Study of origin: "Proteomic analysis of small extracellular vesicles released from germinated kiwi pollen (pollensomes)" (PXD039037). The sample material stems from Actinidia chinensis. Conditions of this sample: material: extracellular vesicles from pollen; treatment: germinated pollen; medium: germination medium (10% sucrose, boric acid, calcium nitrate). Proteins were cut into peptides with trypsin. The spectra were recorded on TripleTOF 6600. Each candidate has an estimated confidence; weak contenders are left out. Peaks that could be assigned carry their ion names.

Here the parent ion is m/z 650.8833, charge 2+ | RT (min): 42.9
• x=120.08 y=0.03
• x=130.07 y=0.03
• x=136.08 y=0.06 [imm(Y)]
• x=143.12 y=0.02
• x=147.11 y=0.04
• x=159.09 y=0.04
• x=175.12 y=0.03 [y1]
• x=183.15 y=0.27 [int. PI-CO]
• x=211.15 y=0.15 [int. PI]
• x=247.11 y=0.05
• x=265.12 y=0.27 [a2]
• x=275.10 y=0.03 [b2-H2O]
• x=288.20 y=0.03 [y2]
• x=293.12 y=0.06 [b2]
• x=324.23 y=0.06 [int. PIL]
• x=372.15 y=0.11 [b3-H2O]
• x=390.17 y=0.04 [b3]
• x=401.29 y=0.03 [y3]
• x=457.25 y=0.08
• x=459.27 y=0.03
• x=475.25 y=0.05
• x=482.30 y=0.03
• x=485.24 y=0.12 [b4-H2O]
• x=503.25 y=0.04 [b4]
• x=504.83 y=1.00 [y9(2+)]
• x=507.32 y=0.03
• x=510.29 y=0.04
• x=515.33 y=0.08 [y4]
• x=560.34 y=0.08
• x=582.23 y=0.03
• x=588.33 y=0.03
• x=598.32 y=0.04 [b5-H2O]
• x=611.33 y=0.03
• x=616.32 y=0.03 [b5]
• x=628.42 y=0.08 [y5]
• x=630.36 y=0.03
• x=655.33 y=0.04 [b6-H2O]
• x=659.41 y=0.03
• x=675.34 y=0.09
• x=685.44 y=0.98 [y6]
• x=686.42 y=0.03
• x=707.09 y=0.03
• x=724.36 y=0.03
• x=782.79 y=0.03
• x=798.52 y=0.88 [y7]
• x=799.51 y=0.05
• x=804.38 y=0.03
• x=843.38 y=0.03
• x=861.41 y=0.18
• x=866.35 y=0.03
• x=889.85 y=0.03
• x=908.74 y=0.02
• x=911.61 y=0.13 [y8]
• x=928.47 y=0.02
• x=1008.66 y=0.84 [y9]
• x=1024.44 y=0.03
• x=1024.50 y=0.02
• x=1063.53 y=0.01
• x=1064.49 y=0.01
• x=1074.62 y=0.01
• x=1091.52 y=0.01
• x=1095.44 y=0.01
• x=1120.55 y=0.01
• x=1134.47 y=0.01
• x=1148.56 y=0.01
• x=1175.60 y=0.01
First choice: EYPILGLNLLR
How sure: 0.99
Bonds covered: 9 of 10 | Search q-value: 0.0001 | Observed mass: 1299.752 Da | Residues the ladder does not order: E1-Y2